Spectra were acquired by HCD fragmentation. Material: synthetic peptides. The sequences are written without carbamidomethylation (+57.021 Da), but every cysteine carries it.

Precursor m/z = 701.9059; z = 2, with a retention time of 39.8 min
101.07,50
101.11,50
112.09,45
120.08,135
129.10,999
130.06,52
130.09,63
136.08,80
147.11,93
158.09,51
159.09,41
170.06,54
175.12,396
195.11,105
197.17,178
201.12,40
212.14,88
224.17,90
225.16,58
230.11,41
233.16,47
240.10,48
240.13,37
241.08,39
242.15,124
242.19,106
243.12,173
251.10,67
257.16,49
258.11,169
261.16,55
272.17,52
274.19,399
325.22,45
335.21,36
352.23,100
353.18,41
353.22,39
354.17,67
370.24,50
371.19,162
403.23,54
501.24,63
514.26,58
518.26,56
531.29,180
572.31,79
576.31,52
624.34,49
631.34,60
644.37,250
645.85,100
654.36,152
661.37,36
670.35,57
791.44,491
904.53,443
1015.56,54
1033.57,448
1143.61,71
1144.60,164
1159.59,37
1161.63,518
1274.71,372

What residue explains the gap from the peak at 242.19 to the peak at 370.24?
The distance between the peaks is 128.05, which fits the residue mass of glutamine (Q), 128.06.

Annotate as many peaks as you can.
175.12 = y1; 274.19 = y2; 403.23 = y3; 531.29 = y4; 644.37 = y5; 791.44 = y6; 904.53 = y7; 1033.57 = y8; 1161.63 = y9; 1274.71 = y10; 242.19 = b2; 370.24 = b3; 158.09 = y1-NH3; 257.16 = y2-NH3; 514.26 = y4-NH3; 1015.56 = y8-H2O; 1143.61 = y9-H2O; 1144.60 = y9-NH3; 572.31 = y9-H2O 2+; 224.17 = b2-H2O; 225.16 = b2-NH3; 352.23 = b3-H2O; 353.22 = b3-NH3; 101.11 = a1; 230.11 = int. QE-CO; 233.16 = int. LF-CO; 240.10 = int. QE-H2O; 242.15 = int. LQ; 258.11 = int. QE; 261.16 = int. LF; 353.18 = int. LQE-H2O; 371.19 = int. LQE; 518.26 = int. QELF; 101.07 = immonium Q; 112.09 = immonium R-NH3; 120.08 = immonium F

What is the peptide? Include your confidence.
KLQELFLQEVR (almost certain, 99%)

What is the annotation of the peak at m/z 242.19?
Peak at m/z 242.19, assigned b2: the first 2 residues (KL), charge 1+.

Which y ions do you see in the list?
y1, y2, y3, y4, y5, y6, y7, y8, y9 and y10.

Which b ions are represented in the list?
b2 and b3.

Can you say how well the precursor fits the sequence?
theoretical_mz=701.9063; error=-0.5 ppm.